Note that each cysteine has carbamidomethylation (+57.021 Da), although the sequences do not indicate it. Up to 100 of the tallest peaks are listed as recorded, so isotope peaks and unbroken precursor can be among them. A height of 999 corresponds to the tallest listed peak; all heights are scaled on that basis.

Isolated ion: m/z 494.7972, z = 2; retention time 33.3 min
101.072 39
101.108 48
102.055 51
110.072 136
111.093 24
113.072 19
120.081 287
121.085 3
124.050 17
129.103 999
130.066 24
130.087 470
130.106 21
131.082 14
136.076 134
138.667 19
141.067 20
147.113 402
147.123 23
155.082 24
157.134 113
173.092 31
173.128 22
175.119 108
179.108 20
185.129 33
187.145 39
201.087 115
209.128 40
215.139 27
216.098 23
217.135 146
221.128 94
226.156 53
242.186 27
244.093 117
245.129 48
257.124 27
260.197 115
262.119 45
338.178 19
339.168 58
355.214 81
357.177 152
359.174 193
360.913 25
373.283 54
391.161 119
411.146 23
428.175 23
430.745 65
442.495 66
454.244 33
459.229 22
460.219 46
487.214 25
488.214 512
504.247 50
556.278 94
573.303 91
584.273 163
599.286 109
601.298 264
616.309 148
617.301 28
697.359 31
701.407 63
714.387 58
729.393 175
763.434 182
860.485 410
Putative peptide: KPFNELIK (99%)
Modified residues: none
Share of listed intensity explained: 70%
Bonds covered: 5 of 7
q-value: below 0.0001
Source protein: Nitroreductase (FUT82_13830, A0A0B7GQ26)
Position in protein: 165-172
Peaks accounted for: 147.113 is y(1), 260.197 is y(2), 373.283 is y(3), 763.434 is y(6), 860.485 is y(7), 430.745 is y(7)^2, 226.156 is b(2), 616.309 is b(5), 729.393 is b(6), 129.103 is y(1)-H2O, 130.087 is y(1)-NH3, 242.186 is y(2)-H2O, 209.128 is b(2)-NH3, 355.214 is b(3)-H2O, 599.286 is b(5)-NH3, 101.108 is a(1), 339.168 is int NEL-H2O, 357.177 is int NEL, 359.174 is int PFN, 391.161 is int FNE, 488.214 is int PFNE, 504.247 is int FNEL, 601.298 is int PFNEL, 714.387 is int PFNELI, 102.055 is imm(E), 120.081 is imm(F), 121.085 is imm(F) M+1, 130.106 is y(1)-H2O M+1

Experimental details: Sample conditions: material: cell pellet. Digestion was done with trypsin. Source instrument: Q Exactive.